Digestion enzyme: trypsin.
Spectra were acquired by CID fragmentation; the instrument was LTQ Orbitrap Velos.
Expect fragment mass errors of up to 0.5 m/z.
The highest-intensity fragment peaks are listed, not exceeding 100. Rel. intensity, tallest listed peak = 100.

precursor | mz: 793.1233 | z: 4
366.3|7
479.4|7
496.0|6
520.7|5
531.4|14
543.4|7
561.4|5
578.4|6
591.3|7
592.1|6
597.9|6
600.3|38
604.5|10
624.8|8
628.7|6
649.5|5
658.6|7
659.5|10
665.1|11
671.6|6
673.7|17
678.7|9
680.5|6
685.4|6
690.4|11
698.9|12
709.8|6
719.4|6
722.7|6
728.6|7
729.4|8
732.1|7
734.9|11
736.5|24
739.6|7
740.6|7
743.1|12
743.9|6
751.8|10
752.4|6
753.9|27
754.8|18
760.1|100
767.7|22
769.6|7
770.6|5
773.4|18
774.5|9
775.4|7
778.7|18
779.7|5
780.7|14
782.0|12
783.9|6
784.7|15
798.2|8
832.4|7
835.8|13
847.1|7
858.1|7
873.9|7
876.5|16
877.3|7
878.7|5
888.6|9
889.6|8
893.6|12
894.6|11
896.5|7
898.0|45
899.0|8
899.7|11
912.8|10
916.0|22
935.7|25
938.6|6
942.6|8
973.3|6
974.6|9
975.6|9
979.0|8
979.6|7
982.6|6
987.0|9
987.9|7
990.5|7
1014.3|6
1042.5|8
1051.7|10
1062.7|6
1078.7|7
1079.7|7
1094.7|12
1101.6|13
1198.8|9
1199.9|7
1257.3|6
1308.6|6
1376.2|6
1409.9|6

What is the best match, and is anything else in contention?
NNHIVAEDPSKGFGKDDFPGGVDNQELNR (0.99)

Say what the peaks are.
366.3 (b_3) | 479.4 (b_4) | 531.4 (y_4) | 561.4 (b_5-17) | 578.4 (b_5) | 649.5 (b_6) | 659.5 (y_5) | 673.7 (y_12^2) | 760.1 (y_21^3) | 773.4 (y_6) | 774.5 (y_6 iso1) | 778.7 (b_7) | 779.7 (b_7 iso1) | 798.2 (b_15^2) | 876.5 (b_8-17) | 888.6 (y_7) | 893.6 (b_8) | 898.0 (y_25^3) | 935.7 (y_26^3) | 987.0 (b_18^2) | 990.5 (b_9) | 1101.6 (y_10) | 1198.8 (y_11) | 1199.9 (y_11 iso1) | 1409.9 (b_13)

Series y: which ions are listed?
y4, y5, y6, y7, y10, y11, y12, y21, y25 and y26.

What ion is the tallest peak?
The peak at m/z 760.1 is assigned to y_21^3, which represents the last 21 residues (PSKGFGKDDFPGGVDNQELNR), charge 3+.

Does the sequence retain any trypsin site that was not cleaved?
2, on the C-terminal side of K11 and K15.